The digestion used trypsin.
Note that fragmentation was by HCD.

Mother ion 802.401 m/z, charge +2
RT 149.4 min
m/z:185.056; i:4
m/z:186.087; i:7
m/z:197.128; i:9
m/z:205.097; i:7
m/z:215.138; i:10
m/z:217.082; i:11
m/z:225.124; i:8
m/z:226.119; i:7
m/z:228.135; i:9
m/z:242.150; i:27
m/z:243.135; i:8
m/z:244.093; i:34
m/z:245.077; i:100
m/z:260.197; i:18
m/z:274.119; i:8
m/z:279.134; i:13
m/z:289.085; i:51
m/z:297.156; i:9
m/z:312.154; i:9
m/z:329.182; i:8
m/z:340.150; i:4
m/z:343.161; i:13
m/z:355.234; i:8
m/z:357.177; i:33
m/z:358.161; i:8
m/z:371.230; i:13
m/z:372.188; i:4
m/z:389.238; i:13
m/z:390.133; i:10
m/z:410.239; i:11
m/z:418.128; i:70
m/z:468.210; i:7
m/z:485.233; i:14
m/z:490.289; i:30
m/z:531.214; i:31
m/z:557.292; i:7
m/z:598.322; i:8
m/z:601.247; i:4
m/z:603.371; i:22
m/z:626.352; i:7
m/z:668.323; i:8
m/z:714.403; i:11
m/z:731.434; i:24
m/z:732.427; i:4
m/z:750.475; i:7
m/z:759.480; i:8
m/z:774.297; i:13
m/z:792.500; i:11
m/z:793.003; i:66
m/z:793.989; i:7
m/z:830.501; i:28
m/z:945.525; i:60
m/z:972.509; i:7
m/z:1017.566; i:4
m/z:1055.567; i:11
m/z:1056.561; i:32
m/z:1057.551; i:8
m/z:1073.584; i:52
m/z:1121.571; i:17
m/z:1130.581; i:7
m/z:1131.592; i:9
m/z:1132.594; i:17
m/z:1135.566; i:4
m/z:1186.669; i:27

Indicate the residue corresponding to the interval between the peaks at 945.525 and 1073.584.
That is a gap of 128.059, so it matches glutamine (Q) (residue mass 128.059).

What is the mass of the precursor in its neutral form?
(m/z − 1.00728) × 2 = 1602.787 Da.

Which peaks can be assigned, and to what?
260.20 -> y2+, 389.24 -> y3+, 490.29 -> y4+, 603.37 -> y5+, 731.43 -> y6+, 830.50 -> y7+, 945.53 -> y8+, 1073.58 -> y9+, 1186.67 -> y10+, 289.09 -> b2+, 418.13 -> b3+, 531.21 -> b4+, 774.30 -> b6+, 371.23 -> y3-H2O+, 714.40 -> y6-NH3+, 1055.57 -> y9-H2O+, 1056.56 -> y9-NH3+, 390.13 -> a3+, 197.13 -> int. LT-H2O, 215.14 -> int. LT, 217.08 -> int. DE-CO, 225.12 -> int. EL-H2O, 228.14 -> int. VQ, 242.15 -> int. LQ, 243.14 -> int. EL, 244.09 -> int. QD, 245.08 -> int. DE, 340.15 -> int. DEL-H2O, 343.16 -> int. QDV, 357.18 -> int. LQD, 358.16 -> int. DEL

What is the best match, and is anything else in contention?
(ac)-MDELQDVQLTEIK - 99%

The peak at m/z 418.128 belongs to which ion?
The peak at m/z 418.128 is b3+: the first 3 residues (MDE), charge 1+.

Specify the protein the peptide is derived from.
Protein NDRG3 (NDRG3, Q9UGV2), residues 1 to 13.